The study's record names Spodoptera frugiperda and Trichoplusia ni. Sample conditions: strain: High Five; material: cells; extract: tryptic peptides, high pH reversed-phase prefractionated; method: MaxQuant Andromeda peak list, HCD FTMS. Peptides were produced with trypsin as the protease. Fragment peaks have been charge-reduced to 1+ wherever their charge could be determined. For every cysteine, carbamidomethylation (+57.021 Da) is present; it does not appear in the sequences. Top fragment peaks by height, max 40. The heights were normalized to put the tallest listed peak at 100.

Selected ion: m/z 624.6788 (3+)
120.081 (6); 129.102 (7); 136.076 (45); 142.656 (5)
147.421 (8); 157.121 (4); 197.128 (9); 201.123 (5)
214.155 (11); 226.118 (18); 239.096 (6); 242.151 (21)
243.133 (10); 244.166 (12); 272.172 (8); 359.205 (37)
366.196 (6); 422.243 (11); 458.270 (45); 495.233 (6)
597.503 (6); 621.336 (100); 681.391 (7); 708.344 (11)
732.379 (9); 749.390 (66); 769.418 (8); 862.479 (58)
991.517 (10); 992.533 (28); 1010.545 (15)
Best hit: QLPQLTSLELQYVSPR
Probability: 99%
Molecular formula: C84H138N22O26
Monoisotopic mass: 1871.0153 Da
Mass error: -0.4 ppm
Bond coverage: 9 of 15
Order not shown by the fragments: Q1-L2, P3-T6, S7-L8, P15-R16
Annotation:
272.172 → y2
359.205 → y3
458.270 → y4
621.336 → y5
749.390 → y6
862.479 → y7
991.517 → y8
242.151 → b2
681.391 → b6
1010.545 → b9
732.379 → y6-NH3
366.196 → y6-H2O++
992.533 → b9-H2O
214.155 → a2
201.123 → int(SL)
226.118 → int(PQ)
243.133 → int(LE)
136.076 → Y immonium